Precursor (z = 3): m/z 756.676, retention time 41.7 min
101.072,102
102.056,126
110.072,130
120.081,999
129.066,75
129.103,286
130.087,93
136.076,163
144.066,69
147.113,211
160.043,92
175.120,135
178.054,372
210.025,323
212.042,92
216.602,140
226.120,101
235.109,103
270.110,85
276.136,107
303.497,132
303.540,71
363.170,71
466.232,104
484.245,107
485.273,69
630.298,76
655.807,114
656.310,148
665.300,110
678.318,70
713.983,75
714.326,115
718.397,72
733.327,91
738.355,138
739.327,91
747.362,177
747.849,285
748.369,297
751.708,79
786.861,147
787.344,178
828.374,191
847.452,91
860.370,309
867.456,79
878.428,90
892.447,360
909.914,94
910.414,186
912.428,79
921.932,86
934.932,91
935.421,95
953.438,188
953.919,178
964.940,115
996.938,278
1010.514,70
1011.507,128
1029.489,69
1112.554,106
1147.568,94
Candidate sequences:
1. AGFSSVM(ox)FDGSHHPYEENIK - near certain, 99%
PTMs: oxidation on M7
Molecular formula: C100H142N26O33S
Intensity explained: 50%
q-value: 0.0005
Protein: Class II fructose-1,6-bisphosphate aldolase (fba, A0ABT6TRJ3)
Residues: 96-115
Observed mass: 2267.006 Da
Stretches of unproven order: A1-G2, F8-D9, G10-H12, P14-I19
Marked peaks:
101.072 → a2
102.056 → imm E
110.072 → imm H
120.081 → imm F
129.066 → b2
129.103 → y1-18
130.087 → y1-17
136.076 → imm Y
147.113 → y1
276.136 → b3
363.170 → b4
485.273 → y4-18
655.807 → y11^2
656.310 → y11^2 iso1
786.861 → y13^2
828.374 → y14-64^2
860.370 → y14^2
892.447 → y7
909.914 → y15^2
910.414 → y15^2 iso1
953.438 → y16^2
964.940 → y17-64^2
996.938 → y17^2
1011.507 → y8-18
1029.489 → y8

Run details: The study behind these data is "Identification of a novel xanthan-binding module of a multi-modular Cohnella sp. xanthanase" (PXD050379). Source organism: Cohnella sp. Experimental condition: strain: 56 VKM B-36720; genome: JAZDQE000000000; material: culture supernatant (secretome); extract: in-gel tryptic digest. Peptides were produced with trypsin as the protease. Instrument = Q Exactive HF; fragmentation = HCD.